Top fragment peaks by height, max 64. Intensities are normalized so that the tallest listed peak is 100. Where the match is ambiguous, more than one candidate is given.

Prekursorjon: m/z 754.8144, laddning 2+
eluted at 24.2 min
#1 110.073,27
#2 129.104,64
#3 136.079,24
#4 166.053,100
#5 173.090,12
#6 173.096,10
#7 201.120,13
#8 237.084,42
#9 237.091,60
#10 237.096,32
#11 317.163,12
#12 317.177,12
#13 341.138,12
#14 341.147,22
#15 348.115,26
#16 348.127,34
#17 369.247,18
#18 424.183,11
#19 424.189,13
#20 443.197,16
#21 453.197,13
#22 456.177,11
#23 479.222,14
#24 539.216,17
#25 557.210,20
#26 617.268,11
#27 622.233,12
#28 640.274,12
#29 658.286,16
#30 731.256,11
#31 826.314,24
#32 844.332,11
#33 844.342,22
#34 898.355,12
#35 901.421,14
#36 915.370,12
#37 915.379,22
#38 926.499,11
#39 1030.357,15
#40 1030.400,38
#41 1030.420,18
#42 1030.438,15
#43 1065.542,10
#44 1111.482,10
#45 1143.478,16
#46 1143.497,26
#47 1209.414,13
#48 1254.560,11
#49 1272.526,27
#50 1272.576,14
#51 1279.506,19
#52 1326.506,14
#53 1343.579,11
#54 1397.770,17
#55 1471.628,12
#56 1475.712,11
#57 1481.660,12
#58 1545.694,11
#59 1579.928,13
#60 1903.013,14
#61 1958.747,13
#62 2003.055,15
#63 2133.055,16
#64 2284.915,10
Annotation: 166.053 y1; 237.091 y2; 348.127 y3-H2O; 1272.526 b11; 1143.497 b10; 341.147 internal PEN; 915.379 b8; 844.342 b7; 557.210 b5; 1279.506 y11-NH3; 1030.420 b9; 539.216 b5-H2O; 479.222 y4; 898.355 b8-NH3; 1343.579 b12; 456.177 b4
Assignment: DPENTTWADIEAM[Oxidation]
Assignment confidence: 99%
Other candidates: none
Formula: C63H93N15O26S
Calculated mass: 1507.6137 Da
Bonds covered: 8 of 12
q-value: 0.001
Protein match: Next to BRCA1 gene 1 protein (NBR1, Q14596)
Protein positions: 22-34
Protein's organism: Homo sapiens
Measured neutral mass: 1507.614 Da

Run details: Source species: Homo sapiens. The sample: run type: fraction series; strain: IHW09084; material: HLA-homozygous B lymphoblastoid cells; medium: RPMI with 15% fetal bovine serum and sodium pyruvate; extract: HLA-DQ-bound peptides (SPVL3 antibody affinity eluate); fraction: RP-HPLC fraction 24. Prep note: protease digestion skipped. Spectra were acquired on TripleTOF 5600.